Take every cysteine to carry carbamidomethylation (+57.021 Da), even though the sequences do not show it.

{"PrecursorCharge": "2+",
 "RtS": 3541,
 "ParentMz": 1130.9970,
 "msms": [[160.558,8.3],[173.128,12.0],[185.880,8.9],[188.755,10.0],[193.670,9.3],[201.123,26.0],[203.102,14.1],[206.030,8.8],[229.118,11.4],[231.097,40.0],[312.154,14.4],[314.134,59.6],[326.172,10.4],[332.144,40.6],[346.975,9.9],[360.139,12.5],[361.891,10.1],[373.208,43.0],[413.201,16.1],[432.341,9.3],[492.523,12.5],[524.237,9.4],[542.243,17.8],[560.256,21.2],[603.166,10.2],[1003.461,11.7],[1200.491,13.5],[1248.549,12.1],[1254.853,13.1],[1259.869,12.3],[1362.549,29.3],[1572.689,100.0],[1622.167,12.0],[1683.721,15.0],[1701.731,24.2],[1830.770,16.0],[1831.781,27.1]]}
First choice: TETVEEPIDEDAEATEEPEK [high, 90%]
PTMs: none
Monoisotopic mass: 2259.9754 Da
Bonds covered: 8 of 19
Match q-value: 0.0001
Measured neutral mass: 2259.979 Da
Order not fixed by the main ion series: T1-E2, P7-I8, D9-D11, A12-E17, P18-K20
Labelled peaks:
ion	m/z
y14	1572.689
b3-18	314.134
y3	373.208
b3	332.144
b2	231.097
y12	1362.549
y16 iso1	1831.781
internal TV	201.123
y15	1701.731
b5	560.256
b5-18	542.243
b4-18	413.201
y16	1830.770
y15-18	1683.721
a2	203.102
internal TEE	360.139
internal TV-28	173.128
y9	1003.461
internal VE	229.118
internal PID	326.172

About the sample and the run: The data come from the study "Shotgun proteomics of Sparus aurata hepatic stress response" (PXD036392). The sample originates from Sparus aurata. Sample details: material: liver; trial: net handling; time: 45 days. Cleavage enzyme: trypsin. The spectra were recorded on Q Exactive.